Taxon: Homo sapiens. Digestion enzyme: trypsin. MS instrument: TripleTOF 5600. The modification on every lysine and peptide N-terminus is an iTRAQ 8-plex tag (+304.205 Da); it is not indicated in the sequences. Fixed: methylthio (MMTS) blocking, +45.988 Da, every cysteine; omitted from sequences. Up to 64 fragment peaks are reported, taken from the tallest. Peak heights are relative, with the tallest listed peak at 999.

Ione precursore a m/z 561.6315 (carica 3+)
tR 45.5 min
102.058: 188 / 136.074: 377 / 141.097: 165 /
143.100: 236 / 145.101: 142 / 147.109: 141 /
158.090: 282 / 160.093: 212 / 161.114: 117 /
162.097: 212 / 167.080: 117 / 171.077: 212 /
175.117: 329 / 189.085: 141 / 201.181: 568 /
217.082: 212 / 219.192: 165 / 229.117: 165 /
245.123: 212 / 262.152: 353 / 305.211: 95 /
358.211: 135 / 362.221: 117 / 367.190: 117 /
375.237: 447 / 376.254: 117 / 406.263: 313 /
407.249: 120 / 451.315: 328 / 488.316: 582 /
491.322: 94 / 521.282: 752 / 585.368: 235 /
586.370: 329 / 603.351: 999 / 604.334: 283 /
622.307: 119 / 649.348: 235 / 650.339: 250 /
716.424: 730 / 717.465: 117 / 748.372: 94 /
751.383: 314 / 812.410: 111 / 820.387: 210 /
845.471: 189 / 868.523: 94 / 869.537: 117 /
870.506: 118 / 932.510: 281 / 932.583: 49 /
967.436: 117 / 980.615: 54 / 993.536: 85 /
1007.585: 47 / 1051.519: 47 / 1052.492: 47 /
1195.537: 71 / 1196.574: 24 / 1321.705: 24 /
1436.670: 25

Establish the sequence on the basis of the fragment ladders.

The precursor, m/z 561.6315 with charge state 3+, has neutral mass 1681.873 Da.

Take water plus a proton (19.018) as the start and read the y series from the C-terminus:
y1 175.117: +156.099 = R
y2 262.152: +87.035 = S
y3 375.237: +113.085 = L/I
y4 488.316: +113.079 = L/I
y5 603.351: +115.035 = D
y6 716.424: +113.073 = L/I
y7 845.471: +129.047 = E
y8 932.510: +87.039 = S
From the final y ion to the full peptide (MH+): 750.37 = residues left unassigned

b series read N-terminus first; origin at a proton (1.007):
b1 406.263: +405.256 = T with the terminal +304.21
b2 521.282: +115.019 = D
b4 751.383: +230.101 = a gap, perhaps E + T, or M + V

Sequence with mass gaps: TD[230.101]SELDLLSR. L = Leu or Ile.

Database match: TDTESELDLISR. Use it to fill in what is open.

230.101 = TE (calculated 230.090)
Calculated mass 1681.868 Da; observed 1681.873 Da.

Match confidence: 99%
Ions assigned: y(1)+ 175.117; y(2)+ 262.152; y(3)+ 375.237; y(4)+ 488.316; y(5)+ 603.351; y(6)+ 716.424; y(7)+ 845.471; y(8)+ 932.510; b(1)+ 406.263; b(2)+ 521.282; b(4)+ 751.383; b(6)+ 967.436; y(1)-NH3+ 158.090; y(2)-NH3+ 245.123; y(3)-NH3+ 358.211; b(3)-H2O+ 604.334; b(5)-H2O+ 820.387; internal-DT 217.082; internal-LD 229.117; intact tag 305.211